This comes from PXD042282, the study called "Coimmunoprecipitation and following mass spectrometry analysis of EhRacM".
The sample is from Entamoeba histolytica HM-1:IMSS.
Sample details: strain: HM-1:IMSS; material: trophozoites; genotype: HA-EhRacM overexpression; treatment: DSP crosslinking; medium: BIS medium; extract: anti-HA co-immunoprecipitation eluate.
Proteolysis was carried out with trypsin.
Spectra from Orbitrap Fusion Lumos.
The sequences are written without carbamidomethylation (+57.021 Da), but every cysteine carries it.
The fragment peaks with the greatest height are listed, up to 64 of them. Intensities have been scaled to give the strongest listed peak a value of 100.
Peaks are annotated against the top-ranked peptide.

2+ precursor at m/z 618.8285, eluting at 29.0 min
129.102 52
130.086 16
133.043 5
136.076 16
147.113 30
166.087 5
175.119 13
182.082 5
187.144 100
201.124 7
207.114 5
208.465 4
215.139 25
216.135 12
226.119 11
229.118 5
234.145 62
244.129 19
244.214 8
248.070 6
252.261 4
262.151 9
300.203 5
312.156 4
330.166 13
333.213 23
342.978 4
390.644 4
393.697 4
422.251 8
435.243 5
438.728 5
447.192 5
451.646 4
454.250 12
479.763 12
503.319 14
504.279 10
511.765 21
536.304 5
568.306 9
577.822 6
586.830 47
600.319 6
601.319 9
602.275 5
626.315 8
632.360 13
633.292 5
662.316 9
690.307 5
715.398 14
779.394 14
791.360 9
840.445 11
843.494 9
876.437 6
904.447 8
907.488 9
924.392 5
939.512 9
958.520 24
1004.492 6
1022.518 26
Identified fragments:
* 187.144 = a2
* 234.145 = y2
* 129.102 = y1-18
* 586.830 = p-64^2
* 147.113 = y1
* 1022.518 = y9
* 215.139 = b2
* 958.520 = y9-64
* 333.213 = y3
* 511.765 = y9^2
* 244.129 = int. DK
* 130.086 = y1-17
* 715.398 = y7-64
* 503.319 = y5
* 779.394 = y7
* 330.166 = b3
* 632.360 = y6
* 479.763 = y9-64^2
* 454.250 = y8^2
* 216.135 = y2-18
* 840.445 = b8-64
* 568.306 = y10^2
* 843.494 = y8-64
* 907.488 = y8
* 939.512 = b9-64
* 791.360 = b7
* 422.251 = y8-64^2
* 904.447 = b8
* 201.124 = int. LD-28
* 447.192 = int. M(ox)EGI
* 229.118 = int. LD
* 536.304 = y10-64^2
* 312.156 = b3-18
Call: TLDKM(ox)EGIVSK (0.99)
Theoretical neutral mass: 1235.6431 Da | Precursor neutral mass: 1235.642 Da